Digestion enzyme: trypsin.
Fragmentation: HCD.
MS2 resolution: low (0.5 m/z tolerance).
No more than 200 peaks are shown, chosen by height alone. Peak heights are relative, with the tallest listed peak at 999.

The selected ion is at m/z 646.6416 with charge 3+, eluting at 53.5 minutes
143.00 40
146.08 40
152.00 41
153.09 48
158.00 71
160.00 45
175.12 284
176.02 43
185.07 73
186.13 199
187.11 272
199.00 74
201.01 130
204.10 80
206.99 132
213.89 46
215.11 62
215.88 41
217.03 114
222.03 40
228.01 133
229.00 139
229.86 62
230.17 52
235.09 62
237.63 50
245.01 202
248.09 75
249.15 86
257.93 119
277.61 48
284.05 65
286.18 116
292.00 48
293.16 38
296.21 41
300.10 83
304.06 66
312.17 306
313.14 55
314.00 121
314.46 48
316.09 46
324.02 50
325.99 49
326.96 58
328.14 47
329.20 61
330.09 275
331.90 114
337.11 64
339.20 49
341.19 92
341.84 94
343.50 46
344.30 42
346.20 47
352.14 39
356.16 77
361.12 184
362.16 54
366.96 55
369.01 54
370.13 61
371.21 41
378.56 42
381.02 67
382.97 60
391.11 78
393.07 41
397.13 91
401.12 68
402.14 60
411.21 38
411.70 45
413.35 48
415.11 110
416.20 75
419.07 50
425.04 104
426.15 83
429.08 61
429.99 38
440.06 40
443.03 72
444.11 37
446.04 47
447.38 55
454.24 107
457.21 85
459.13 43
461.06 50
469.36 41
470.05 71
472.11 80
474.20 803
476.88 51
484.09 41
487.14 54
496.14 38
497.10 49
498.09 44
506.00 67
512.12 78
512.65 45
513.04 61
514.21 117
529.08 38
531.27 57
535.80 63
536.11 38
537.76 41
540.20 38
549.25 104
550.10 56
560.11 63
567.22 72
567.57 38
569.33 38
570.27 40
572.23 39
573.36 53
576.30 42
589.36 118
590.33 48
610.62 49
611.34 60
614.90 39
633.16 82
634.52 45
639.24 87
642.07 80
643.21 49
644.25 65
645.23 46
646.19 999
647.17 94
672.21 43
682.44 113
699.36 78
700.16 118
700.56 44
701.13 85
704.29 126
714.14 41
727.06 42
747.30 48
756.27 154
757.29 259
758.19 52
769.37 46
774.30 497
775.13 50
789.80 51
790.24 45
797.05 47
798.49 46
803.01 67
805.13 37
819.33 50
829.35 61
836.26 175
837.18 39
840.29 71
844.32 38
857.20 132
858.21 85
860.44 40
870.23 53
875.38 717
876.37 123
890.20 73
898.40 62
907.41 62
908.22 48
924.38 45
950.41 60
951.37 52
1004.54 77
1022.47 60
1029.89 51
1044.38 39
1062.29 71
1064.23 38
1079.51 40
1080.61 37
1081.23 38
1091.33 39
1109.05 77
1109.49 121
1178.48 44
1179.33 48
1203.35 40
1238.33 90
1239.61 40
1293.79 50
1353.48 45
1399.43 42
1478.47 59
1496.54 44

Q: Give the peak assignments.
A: 158.00 y1-NH3+; 175.12 y1+; 201.01 a2+; 229.00 b2+; 286.18 y2-H2O+ or y5-H2O++; 304.06 y2+; 312.17 b3-H2O+; 330.09 b3+; 361.12 y3+; 362.16 y3+ 13C; 415.11 b8++ or a4+; 457.21 y4-NH3+; 474.20 y4+; 514.21 b5+; 567.22 b6-H2O+; 589.36 y5+; 590.33 y5+ 13C; 700.16 b7+; 704.29 y13-NH3++ or y13-H2O++; 756.27 y7-H2O+; 757.29 y7-NH3+; 758.19 y7-NH3+ 13C; 774.30 y7+; 775.13 y7+ 13C; 829.35 b8+; 875.38 y8+; 876.37 y8+ 13C; 1022.47 y9+; 1109.49 y10+; 1353.48 y12+

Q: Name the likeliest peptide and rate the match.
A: IDTIAADESFTQGDLGER (prob. 99%)

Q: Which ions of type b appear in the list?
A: b2, b3, b5, b7 and b8.

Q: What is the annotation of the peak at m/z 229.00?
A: The peak at m/z 229.00 comes from b2+, that is, the first 2 residues (ID), charge 1+.

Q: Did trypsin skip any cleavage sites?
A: No.